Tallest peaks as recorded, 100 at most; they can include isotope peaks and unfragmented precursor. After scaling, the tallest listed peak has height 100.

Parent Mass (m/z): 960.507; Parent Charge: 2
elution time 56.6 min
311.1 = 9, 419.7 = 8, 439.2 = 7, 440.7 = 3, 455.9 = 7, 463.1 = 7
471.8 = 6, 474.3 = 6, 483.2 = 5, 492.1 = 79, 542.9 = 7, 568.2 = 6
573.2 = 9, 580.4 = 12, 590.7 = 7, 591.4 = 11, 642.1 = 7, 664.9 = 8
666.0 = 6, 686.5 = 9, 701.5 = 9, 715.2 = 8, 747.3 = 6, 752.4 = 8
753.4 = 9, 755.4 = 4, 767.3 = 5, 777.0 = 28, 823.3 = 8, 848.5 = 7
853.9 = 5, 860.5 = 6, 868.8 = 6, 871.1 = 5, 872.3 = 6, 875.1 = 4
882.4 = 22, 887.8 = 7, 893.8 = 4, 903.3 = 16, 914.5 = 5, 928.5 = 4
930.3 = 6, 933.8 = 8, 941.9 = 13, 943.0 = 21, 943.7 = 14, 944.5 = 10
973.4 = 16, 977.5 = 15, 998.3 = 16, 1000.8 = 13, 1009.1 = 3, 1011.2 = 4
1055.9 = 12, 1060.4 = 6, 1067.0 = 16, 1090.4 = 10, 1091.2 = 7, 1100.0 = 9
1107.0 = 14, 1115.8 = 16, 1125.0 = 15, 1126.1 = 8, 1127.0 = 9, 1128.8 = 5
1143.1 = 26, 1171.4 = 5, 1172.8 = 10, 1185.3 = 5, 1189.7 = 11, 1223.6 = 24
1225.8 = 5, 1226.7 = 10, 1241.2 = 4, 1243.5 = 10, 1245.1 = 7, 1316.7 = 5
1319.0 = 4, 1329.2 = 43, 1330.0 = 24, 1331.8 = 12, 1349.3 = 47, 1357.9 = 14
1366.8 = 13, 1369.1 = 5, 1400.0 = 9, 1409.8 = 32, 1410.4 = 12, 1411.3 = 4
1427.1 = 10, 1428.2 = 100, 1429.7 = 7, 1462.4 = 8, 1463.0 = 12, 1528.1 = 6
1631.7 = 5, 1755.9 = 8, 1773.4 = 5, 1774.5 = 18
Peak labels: 492.1 = y4, 777.0 = y6 +WV, 1090.4 = y9 +LEA, 1349.3 = y11 +C[Carbamidomethyl]V, 1462.4 = y12 +I, 1143.1 = b11, 1329.2 = b12 +W, 1428.2 = b13 +V, 1171.4 = y10-H2O, 1410.4 = b13-H2O, 542.9 = a6, 1411.3 = b13-H2O isotope
Top hit: LAADSIC[Carbamidomethyl]VLEAWVPFTK
Estimated confidence: 99%
Lower-ranked matches: nothing close
Modifications: carbamidomethylation on C7; Elemental formula: C89H138N20O25S; Theoretical neutral mass: 1918.9863 Da; Cleavages seen: 6 of 16; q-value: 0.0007; Taxon: Trichococcus patagoniensis; Observed mass: 1918.999 Da

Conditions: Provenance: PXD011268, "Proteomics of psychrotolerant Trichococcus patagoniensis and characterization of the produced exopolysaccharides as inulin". Species: Trichococcus patagoniensis. The proteins underwent trypsin digestion. Fragmentation: CID; instrument: LTQ Orbitrap. The fragment scans are low resolution (about ±0.5 m/z).